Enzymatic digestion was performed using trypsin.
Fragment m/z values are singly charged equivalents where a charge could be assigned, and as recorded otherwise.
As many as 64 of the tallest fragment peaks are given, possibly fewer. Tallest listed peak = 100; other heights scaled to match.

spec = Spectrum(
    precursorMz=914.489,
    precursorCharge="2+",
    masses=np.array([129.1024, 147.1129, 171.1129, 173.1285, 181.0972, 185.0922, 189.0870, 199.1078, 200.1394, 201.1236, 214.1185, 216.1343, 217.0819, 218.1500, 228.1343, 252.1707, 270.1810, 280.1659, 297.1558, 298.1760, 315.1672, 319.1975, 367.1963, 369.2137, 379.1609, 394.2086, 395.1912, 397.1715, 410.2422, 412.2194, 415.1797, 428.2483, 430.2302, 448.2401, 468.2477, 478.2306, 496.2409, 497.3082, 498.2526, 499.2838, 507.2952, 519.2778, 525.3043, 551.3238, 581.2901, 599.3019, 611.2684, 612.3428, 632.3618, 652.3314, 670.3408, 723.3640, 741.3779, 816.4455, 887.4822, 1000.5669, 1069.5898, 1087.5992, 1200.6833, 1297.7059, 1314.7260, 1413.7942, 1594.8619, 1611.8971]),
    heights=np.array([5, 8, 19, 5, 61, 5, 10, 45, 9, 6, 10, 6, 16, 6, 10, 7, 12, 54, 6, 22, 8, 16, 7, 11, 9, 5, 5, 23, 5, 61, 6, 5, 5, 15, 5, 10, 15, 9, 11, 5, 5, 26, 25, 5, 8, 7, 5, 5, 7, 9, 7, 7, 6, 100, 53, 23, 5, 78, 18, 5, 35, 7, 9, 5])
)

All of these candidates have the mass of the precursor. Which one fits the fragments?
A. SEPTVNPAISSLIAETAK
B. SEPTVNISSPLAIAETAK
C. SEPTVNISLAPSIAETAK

C - SEPTVNISLAPSIAETAK. Matches (b and y ions) = 12 for A, 15 for B and 17 for C.

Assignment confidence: 99%
Matched peaks: {"816.4455": "y8", "1087.5992": "y11", "412.2194": "PTVN internal", "181.0972": "PT-H2O internal", "280.1659": "PTV-H2O internal", "887.4822": "y9", "199.1078": "PT internal", "1314.7260": "y13", "519.2778": "y5", "525.3043": "PTVNI internal", "1000.5669": "y10", "397.1715": "b4-H2O", "298.1760": "PTV internal", "171.1129": "PT-CO internal", "1200.6833": "y12", "319.1975": "y3", "217.0819": "b2", "448.2401": "y4", "496.2409": "b5-H2O", "369.2137": "SLAP internal", "498.2526": "PSIAE internal", "189.0870": "a2", "228.1343": "NI internal", "214.1185": "VN internal", "1594.8619": "y16-NH3", "200.1394": "y2-H2O", "315.1672": "TVN internal", "147.1129": "y1", "723.3640": "b7-H2O", "632.3618": "y6", "599.3019": "PSIAET internal", "1413.7942": "y14", "741.3779": "b7", "218.1500": "y2", "297.1558": "TVN-H2O internal", "201.1236": "y2-NH3", "415.1797": "b4", "129.1024": "y1-H2O", "1297.7059": "y13-NH3", "611.2684": "b6-NH3", "428.2483": "TVNI internal", "185.0922": "PS internal", "430.2302": "y4-H2O", "1069.5898": "y11-H2O", "1611.8971": "y16"}